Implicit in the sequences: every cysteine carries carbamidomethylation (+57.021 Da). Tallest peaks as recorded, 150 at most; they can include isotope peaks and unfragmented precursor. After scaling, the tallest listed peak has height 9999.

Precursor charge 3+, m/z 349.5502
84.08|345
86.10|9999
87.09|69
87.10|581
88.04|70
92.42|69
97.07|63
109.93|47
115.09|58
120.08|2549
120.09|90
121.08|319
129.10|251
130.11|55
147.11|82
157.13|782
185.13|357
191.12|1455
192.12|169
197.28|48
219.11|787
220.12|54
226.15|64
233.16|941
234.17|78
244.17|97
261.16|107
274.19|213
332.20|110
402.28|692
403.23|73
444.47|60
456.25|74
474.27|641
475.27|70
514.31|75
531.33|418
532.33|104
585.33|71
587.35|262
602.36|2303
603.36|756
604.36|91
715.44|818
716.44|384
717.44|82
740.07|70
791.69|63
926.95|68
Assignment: IAFIAEVRK (firm)
Modified residues: none
Elemental formula: C49H83N13O12
Calculated mass: 1045.6284 Da
Matched intensity: 91%
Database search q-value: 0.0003
Precursor neutral mass: 1045.629 Da
Peak assignments: 84.08 imm(K-NH3), 86.10 imm(L/I), 87.10 imm(L/I) isotope, 120.08 imm(F), 121.08 imm(F) isotope, 129.10 y1-H2O, 130.11 y1-H2O isotope, 147.11 y1, 157.13 a2, 185.13 b2, 191.12 AF-CO internal, 192.12 AF-CO internal isotope, 219.11 AF internal, 220.12 AF internal isotope, 233.16 FI-CO internal, 234.17 FI-CO internal isotope, 261.16 FI internal, 332.20 b3, 402.28 y3, 403.23 AFIA internal, 456.25 AEVR internal, 531.33 y4, 532.33 y4 isotope, 585.33 y5-NH3, 602.36 y5, 603.36 y5 isotope, 715.44 y6, 716.44 y6 isotope

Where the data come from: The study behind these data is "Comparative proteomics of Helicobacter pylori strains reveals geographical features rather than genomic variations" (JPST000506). The sample: organism: Helicobacter pylori. The peptides come from proteins digested with trypsin.